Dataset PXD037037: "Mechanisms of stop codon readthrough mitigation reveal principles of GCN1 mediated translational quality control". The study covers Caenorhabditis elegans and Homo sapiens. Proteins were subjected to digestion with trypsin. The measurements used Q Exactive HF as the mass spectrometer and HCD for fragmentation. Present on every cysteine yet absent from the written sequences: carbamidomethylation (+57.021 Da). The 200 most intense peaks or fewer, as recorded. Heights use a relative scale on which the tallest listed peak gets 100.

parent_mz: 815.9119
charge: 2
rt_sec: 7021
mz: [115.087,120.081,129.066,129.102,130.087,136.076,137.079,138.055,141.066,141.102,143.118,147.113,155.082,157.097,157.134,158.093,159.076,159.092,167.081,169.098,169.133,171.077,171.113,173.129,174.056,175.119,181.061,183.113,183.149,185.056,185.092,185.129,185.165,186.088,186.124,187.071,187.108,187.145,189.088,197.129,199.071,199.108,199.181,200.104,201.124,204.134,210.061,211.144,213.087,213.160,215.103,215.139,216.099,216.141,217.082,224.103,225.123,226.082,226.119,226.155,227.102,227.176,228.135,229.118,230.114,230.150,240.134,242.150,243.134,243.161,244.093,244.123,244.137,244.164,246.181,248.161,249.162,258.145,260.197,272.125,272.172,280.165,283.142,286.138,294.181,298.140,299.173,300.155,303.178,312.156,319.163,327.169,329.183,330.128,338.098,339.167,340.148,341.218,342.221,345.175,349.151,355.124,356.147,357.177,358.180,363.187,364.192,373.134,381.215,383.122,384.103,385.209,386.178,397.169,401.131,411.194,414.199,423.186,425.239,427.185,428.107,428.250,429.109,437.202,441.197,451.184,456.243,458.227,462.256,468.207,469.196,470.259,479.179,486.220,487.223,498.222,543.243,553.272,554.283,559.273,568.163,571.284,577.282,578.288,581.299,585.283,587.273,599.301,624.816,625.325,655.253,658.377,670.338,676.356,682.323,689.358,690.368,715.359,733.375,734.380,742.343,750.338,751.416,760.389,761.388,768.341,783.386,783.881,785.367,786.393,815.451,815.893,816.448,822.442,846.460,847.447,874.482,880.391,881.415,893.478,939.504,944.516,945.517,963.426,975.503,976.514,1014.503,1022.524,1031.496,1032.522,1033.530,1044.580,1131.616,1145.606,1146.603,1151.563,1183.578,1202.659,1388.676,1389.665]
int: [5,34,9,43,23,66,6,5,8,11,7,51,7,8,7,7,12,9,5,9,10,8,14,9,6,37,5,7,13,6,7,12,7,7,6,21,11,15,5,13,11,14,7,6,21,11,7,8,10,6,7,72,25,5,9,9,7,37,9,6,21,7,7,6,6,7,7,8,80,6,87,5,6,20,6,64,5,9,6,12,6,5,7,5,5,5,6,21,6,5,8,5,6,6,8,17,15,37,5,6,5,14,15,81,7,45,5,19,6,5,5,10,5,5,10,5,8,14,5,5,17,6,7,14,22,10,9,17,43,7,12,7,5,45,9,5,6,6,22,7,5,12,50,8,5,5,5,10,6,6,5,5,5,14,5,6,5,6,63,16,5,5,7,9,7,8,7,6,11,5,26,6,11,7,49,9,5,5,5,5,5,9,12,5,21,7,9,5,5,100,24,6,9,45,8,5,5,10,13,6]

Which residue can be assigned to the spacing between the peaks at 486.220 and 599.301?
The residue matching the gap of 113.081 is leucine or isoleucine (L/I), residue mass 113.084.

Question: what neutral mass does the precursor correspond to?
1629.809 Da, i.e. (m/z − 1.00728) × 2.

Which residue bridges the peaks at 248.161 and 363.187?
The observed gap, 115.026, agrees with the residue mass of aspartate (D), 115.027.

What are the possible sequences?
LENELGELGVDVDTK
Confidence: confident, 99%
Other candidates: -

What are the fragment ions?
129.102  y1-H2O
130.087  y1-NH3
143.118  LG-CO internal
147.113  y1
157.097  GV internal
159.076  GE-CO internal
171.113  LG internal
187.071  GE internal
187.108  VD-CO internal
189.088  DT-CO internal
199.071  DT-H2O internal
215.103  VD internal
215.139  a2
216.099  EN-CO internal
216.141  a2 M+1
217.082  DT internal
225.123  b2-H2O
226.082  EN-H2O internal
230.150  y2-H2O
243.134  b2
244.093  EN internal
248.161  y2
249.162  y2 M+1
272.125  GVD internal
300.155  ELG internal
329.183  a3
330.128  DVD internal
339.167  b3-H2O
340.148  b3-NH3
345.175  y3-H2O
355.124  ENE-H2O internal
357.177  b3
358.180  b3 M+1
363.187  y3
364.192  y3 M+1
373.134  ENE internal
385.209  LGVD internal
414.199  NELG internal
458.227  a4
462.256  y4
468.207  b4-H2O
469.196  b4-NH3
486.220  b4
487.223  b4 M+1
559.273  y5-H2O
577.282  y5
578.288  y5 M+1
581.299  b5-H2O
599.301  b5
676.356  y6
715.359  y7-H2O
733.375  y7
734.380  y7 M+1
768.341  b7-NH3
785.367  b7
846.460  y8
975.503  y9
976.514  y9 M+1
1014.503  y10-H2O
1032.522  y10
1033.530  y10 M+1
1145.606  y11
1146.603  y11 M+1
1151.563  b11-H2O

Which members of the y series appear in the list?
y1, y2, y3, y4, y5, y6, y7, y8, y9, y10 and y11.

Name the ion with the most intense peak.
mz=1032.522; ion=y10; description=the last 10 residues (GELGVDVDTK), charge 1+